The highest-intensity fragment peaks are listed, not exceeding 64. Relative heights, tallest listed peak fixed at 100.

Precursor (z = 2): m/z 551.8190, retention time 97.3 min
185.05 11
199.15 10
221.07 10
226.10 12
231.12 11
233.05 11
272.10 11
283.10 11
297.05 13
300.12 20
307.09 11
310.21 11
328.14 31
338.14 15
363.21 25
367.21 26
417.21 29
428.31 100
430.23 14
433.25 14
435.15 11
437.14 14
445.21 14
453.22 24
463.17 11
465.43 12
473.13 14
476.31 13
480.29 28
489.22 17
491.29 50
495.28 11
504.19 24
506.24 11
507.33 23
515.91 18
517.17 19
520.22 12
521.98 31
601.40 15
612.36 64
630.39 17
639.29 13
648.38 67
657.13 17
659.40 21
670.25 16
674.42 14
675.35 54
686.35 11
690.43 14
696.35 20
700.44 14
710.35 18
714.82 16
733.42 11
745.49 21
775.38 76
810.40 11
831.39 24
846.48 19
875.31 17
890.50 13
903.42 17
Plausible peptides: {"GAAGAYALPLAK": "90%"}
Modifications: none | Formula: C51H83N13O14 | Calculated mass: 1101.6182 Da | Matched intensity: 33% | Bond coverage: 5 of 11 | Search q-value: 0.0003 | Neutral mass: 1101.623 Da
Peak labels: a5+ at 300.12; b5-H2O+ at 310.21; b5+ at 328.14; y4+ at 428.31; b6+ at 491.29; y6+ at 612.36; b8+ at 675.35; y7+ at 775.38; y8+ at 846.48; y9+ at 903.42

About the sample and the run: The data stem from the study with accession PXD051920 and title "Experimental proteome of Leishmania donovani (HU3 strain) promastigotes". Organism of origin: Leishmania donovani. The sample: strain: HU3; material: promastigote cells; time: mid-logarithmic growth phase; medium: RPMI with 10% fetal bovine serum and hemin. Protease used: trypsin. Instrument of acquisition: LTQ Orbitrap Velos. Fragments were measured at unit resolution, so match them within 0.5 m/z.